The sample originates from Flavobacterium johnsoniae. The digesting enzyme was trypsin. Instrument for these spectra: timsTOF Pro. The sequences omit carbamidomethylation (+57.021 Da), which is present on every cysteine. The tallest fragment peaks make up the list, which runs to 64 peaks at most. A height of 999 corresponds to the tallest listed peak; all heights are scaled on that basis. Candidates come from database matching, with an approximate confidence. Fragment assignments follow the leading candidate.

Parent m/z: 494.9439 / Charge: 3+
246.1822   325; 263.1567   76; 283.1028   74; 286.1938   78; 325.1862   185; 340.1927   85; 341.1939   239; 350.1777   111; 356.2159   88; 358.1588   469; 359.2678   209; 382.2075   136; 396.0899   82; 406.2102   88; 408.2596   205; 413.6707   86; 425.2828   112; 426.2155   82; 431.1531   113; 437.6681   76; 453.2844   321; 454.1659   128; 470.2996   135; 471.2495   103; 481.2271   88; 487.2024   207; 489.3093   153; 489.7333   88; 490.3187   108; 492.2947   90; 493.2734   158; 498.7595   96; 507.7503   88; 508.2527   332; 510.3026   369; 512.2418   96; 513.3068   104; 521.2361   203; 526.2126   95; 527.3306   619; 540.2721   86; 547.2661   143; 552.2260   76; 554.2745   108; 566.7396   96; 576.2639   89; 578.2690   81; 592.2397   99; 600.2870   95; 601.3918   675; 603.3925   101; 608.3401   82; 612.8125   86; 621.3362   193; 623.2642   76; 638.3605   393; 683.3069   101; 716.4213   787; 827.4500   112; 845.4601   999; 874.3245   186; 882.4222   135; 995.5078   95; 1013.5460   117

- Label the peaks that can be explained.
  y2 at 246.1822, y3 at 359.2678, y5 at 601.3918, y6 at 716.4213, y7 at 845.4601, b3 at 340.1927, b4 at 453.2844, b5 at 510.3026, b6 at 638.3605, b8 at 882.4222, b9 at 995.5078, y4-H2O at 470.2996, y7-H2O at 827.4500, b5-H2O at 492.2947, b5-NH3 at 493.2734, b6-NH3 at 621.3362, b10-NH3²⁺ at 554.2745, internal-NPL at 325.1862, internal-IEI at 356.2159, internal-EDI at 358.1588, internal-NPLG at 382.2075, internal-EDIE at 487.2024

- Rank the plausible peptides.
  KNPLGQEDIEIVK
Probability correct: 0.99

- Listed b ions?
  b3, b4, b5, b6, b8 and b9.

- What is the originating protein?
  Glucosamine-6-phosphate deaminase (nagB, A0A1M5IBR7), residues 522 to 534.

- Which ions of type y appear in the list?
  y2, y3, y5, y6 and y7.